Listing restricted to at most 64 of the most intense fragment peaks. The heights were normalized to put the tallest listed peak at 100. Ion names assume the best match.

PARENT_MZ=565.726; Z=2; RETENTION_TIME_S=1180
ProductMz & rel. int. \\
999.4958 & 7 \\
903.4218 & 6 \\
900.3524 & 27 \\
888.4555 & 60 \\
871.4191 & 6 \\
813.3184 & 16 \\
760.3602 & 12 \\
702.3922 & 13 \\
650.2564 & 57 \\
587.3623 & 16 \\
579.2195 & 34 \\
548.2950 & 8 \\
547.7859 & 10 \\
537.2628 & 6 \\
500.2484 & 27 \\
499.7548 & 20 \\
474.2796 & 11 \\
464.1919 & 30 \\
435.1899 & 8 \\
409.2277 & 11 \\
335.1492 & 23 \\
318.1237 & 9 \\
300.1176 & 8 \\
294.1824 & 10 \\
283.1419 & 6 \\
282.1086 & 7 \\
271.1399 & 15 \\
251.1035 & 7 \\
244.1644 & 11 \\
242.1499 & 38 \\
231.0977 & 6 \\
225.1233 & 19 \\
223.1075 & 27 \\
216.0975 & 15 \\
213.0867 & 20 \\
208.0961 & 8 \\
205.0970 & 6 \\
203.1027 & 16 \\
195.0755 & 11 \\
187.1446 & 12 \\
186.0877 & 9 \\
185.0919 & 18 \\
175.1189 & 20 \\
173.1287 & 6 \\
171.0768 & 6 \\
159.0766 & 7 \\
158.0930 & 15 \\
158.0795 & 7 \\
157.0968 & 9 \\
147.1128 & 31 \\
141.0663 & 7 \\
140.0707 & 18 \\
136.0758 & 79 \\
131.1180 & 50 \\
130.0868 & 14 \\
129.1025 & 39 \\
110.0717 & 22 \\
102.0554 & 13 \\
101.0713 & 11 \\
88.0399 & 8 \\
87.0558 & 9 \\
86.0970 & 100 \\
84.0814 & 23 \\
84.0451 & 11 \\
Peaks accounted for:
136.0758 immonium Y
650.2564 y5
579.2195 y4
464.1919 y3
900.3524 y7
335.1492 y2
175.1189 y1
213.0867 b2-H2O
813.3184 y6
203.1027 a2
158.0930 y1-NH3
102.0554 a1
84.0451 immonium E-H2O
300.1176 b3-H2O
88.0399 immonium D
231.0977 b2
Putative peptide: ETSYADEC[Carbamidomethyl]R, almost certain
Formula: C44H67N13O20S
Calculated mass: 1129.4346 Da
Matched intensity: 32%
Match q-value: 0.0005
Protein's organism: Caenorhabditis elegans
Observed mass: 1129.437 Da
Order not fixed by the main ion series: E1-T2

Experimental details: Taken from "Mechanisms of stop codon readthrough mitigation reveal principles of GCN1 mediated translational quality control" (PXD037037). Species in the dataset: Caenorhabditis elegans and Homo sapiens. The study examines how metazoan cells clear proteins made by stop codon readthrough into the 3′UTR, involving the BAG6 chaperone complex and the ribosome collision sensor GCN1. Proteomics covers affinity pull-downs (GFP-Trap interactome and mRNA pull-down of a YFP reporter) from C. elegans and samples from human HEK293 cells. The protease used was trypsin. Instrument = Q Exactive HF; fragmentation = HCD.